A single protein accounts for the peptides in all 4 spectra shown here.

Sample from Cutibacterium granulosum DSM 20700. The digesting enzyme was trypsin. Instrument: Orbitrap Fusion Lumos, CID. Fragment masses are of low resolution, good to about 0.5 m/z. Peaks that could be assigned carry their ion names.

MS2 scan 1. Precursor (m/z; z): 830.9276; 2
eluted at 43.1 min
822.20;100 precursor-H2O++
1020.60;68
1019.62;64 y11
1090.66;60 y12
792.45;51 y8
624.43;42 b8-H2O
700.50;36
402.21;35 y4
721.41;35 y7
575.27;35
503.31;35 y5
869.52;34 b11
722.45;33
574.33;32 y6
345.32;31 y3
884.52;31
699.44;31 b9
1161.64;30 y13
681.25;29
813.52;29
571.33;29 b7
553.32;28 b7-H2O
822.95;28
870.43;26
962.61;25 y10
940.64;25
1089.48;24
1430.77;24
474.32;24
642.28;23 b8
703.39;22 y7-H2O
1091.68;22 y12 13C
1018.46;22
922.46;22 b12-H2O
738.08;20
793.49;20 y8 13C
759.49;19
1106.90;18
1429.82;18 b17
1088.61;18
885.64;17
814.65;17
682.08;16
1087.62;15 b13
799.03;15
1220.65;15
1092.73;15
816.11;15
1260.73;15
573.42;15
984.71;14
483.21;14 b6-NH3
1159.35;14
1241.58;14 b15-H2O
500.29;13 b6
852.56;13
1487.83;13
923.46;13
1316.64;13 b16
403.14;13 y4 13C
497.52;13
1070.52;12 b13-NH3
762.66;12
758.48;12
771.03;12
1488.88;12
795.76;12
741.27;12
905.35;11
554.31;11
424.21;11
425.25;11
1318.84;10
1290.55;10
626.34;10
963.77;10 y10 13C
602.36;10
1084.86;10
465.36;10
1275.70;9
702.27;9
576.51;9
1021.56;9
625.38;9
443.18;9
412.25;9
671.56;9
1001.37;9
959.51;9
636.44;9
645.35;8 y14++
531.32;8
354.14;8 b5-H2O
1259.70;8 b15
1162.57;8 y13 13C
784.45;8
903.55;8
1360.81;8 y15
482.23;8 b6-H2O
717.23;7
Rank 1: ATGAAQAAGGLAM(+15.99)ATGLGR
Probability: 99%
Other candidates: -

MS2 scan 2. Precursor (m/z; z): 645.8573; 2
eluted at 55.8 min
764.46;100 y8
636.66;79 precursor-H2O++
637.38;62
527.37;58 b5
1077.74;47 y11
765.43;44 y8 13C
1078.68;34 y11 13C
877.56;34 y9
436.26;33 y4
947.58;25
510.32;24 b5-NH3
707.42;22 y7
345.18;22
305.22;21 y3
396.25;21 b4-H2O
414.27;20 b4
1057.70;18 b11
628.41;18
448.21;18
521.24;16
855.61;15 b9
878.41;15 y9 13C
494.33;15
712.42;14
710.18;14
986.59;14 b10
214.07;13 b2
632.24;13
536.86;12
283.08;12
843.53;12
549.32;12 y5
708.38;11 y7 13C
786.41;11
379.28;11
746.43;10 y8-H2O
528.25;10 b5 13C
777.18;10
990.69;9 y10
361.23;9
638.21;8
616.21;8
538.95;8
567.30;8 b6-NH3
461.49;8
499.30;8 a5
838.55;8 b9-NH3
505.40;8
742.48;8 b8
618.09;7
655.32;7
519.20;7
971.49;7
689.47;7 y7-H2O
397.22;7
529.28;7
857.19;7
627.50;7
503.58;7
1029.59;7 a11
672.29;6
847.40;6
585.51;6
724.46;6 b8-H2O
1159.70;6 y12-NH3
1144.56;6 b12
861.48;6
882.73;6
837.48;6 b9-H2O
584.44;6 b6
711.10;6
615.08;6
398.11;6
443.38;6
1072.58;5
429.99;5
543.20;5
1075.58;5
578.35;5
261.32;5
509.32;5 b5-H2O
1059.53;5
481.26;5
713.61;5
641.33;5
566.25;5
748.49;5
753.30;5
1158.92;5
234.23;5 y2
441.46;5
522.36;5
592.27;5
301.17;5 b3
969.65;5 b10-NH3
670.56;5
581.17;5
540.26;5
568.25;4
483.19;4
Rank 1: NVSLLGASLMASK
Probability: 99%
Other candidates: -

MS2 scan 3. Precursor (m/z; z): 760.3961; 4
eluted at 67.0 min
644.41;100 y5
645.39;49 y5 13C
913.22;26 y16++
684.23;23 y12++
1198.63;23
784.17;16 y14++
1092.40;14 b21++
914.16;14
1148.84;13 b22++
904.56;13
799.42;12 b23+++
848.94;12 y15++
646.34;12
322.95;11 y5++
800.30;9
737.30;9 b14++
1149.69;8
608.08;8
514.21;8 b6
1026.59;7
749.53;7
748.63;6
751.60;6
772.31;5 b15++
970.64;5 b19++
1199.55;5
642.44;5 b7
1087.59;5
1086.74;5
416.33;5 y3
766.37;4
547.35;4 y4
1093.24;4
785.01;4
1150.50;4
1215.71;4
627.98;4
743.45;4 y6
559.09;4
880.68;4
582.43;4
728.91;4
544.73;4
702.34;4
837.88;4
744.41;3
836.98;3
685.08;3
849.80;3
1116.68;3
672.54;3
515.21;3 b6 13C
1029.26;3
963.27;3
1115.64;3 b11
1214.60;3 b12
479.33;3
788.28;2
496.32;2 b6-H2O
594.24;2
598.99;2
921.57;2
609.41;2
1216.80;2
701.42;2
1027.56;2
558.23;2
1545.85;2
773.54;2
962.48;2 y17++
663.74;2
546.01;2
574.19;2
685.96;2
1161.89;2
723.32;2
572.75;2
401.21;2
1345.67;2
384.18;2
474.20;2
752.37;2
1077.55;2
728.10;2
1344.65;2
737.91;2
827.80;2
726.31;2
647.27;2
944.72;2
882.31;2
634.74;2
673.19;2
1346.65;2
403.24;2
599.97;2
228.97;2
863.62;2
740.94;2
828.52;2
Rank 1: GSNAALKPNDFVEEAEPVADKLVPMLQR
Probability: 99%
Other candidates: -

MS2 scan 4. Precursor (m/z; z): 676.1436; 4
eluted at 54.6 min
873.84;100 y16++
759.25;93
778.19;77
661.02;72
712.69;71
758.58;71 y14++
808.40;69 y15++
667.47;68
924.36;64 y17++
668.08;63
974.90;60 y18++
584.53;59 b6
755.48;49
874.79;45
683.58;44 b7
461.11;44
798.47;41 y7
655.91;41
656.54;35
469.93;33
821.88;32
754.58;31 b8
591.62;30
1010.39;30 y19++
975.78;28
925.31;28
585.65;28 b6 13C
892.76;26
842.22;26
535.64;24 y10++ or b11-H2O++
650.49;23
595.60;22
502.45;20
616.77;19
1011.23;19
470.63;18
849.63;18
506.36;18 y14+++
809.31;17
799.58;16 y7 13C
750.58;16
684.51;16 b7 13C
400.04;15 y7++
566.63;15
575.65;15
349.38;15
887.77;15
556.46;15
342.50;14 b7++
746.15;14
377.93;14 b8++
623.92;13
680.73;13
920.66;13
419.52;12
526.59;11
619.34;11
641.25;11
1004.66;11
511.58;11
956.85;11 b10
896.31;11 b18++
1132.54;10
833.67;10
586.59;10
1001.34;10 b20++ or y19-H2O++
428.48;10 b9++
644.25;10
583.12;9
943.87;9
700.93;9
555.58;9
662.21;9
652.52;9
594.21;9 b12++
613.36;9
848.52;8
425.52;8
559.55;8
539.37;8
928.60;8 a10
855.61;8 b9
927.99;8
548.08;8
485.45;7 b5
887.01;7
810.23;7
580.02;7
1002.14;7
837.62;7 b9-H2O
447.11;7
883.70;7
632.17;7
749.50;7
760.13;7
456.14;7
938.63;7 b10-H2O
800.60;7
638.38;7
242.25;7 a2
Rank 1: RLGASVVATTMVPHVIASIPDKTLPK
Probability: 99%
Other candidates: -

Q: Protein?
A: DoxX family protein (H641_02078, U1FE81).

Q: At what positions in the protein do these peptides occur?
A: GSNAALKPNDFVEEAEPVADKLVPMLQR (20-47), ATGAAQAAGGLAMATGLGR (66-84), RLGASVVATTMVPHVIASIPDKTLPK (85-110), NVSLLGASLMASK (123-135).

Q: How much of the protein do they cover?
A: 43%, that is 86 of 202 residues.